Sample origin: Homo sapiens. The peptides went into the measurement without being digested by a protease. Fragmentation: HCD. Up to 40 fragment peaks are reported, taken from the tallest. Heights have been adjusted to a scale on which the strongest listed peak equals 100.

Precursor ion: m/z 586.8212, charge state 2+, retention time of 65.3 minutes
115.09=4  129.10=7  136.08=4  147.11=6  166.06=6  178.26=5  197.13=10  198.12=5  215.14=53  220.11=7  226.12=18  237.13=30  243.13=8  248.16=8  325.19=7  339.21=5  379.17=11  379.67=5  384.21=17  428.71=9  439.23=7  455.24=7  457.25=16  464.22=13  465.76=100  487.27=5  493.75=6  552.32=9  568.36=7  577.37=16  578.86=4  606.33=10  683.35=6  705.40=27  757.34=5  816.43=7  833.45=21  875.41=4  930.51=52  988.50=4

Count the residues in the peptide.
Number of residues: 10.

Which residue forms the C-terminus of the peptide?
K, lysine.

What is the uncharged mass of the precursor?
The calculation (m/z − 1.00728) × 2 returns 1171.628 Da.

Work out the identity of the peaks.
147.11,y1
248.16,y2
606.33,y5
705.40,y6
833.45,y7
930.51,y8
465.76,y8 2+
243.13,b2
129.10,y1-H2O
816.43,y7-NH3
457.25,y8-NH3 2+
215.14,a2
198.12,int. PQ-CO
226.12,int. PQ
325.19,int. PQV
439.23,int. PQVN
552.32,int. PQVNI
683.35,int. PQVNIM

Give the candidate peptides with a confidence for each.
EIPQVNIMTK, 99%

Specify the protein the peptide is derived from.
GPN-loop GTPase 3 (GPN3, Q9UHW5), residues 166 to 175.

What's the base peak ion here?
m/z 465.76: y8 2+, the last 8 residues (PQVNIMTK), charge 2+.

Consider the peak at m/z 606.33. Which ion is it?
At m/z 606.33 the ion is y5, which denotes the last 5 residues (NIMTK), charge 1+.